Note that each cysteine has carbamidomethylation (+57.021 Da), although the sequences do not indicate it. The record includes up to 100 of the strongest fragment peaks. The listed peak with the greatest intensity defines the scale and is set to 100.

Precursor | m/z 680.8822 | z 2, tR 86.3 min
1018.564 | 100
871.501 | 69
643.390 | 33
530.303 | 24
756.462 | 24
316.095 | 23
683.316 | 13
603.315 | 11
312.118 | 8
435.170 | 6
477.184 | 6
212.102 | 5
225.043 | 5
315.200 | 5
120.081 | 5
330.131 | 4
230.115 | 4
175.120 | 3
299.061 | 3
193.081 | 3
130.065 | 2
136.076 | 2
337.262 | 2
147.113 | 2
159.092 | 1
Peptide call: ATGLFDIIGGLQR - 99%
PTMs: none | Precursor error: -0.9 ppm | Share of listed intensity explained: 73% | Neutral mass: 1359.750 Da | Order not fixed by the main ion series: A1-G3, G9-Q12
Matched peaks:
mz,ion
175.12,y1
530.30,y5
643.39,y6
756.46,y7
871.50,y8
1018.56,y9
230.12,b3
212.10,b3-H2O
120.08,F immonium

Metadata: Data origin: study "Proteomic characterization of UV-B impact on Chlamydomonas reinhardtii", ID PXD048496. Origin (species): Chlamydomonas reinhardtii. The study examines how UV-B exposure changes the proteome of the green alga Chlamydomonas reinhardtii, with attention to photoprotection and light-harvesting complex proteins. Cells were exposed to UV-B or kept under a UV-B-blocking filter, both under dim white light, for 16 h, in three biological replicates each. Sample details: material: cells, membrane-enriched pellet; treatment: control (UV-B blocked); time: 16 h; medium: High Salt Medium. The peptides result from digestion with trypsin. Acquired on Q Exactive HF.